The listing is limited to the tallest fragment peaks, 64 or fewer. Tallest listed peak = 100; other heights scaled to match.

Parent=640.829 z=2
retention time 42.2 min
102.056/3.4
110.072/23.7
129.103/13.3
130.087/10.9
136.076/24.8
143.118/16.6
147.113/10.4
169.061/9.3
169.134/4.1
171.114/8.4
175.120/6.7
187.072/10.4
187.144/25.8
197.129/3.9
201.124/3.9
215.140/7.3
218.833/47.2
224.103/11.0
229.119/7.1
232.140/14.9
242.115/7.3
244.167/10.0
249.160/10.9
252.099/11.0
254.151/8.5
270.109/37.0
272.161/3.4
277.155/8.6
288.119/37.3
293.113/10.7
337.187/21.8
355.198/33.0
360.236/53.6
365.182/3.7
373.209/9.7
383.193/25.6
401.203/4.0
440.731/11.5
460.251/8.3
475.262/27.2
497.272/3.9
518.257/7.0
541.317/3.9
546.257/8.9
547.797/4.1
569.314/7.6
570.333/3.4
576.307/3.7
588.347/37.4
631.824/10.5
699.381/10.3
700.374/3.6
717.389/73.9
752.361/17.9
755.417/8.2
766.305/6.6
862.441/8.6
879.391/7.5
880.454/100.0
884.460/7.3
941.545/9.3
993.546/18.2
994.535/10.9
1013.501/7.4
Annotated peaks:
mz,ion
147.113,y1 +K
360.236,y3 +GR
475.262,y4 +D
588.347,y5 +L
717.389,y6 +E
880.454,y7 +Y
440.731,y7++
993.546,y8 +L
497.272,y8++
547.797,y9++ +T
576.307,y10++ +G
187.072,b2 +EG
288.119,b3 +T
401.203,b4 +L
129.103,y1-H2O
130.087,y1-NH3
570.333,y5-H2O
699.381,y6-H2O
862.441,y7-H2O
169.061,b2-H2O
270.109,b3-H2O
383.193,b4-H2O
546.257,b5-H2O
102.056,a1
373.209,a4
631.824,p-H2O++
187.144,internal TL-CO
197.129,internal TL-H2O
201.124,internal LD-CO
215.140,internal TL
229.119,internal LD
249.160,internal LY-CO
254.151,internal GTL-H2O
272.161,internal GTL
277.155,internal LY
293.113,internal YE
136.076,imm Y
Proposed peptides:
- EGTLYELDGRK, near certain, 99%
Molecular formula: C55H89N15O20; Monoisotopic mass: 1279.6408 Da; Intensity explained: 67%; Bond coverage: 9 of 10; From protein: Ubiquitin carboxyl-terminal hydrolase (Uch, P35122); Species: Drosophila melanogaster

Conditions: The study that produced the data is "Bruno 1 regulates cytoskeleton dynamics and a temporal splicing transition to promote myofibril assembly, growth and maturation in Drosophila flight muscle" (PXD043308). The specimen is from Drosophila melanogaster. Sample conditions: material: flight muscle. The peptides come from proteins digested with trypsin. Fragmentation by HCD; spectra measured on Q Exactive HF.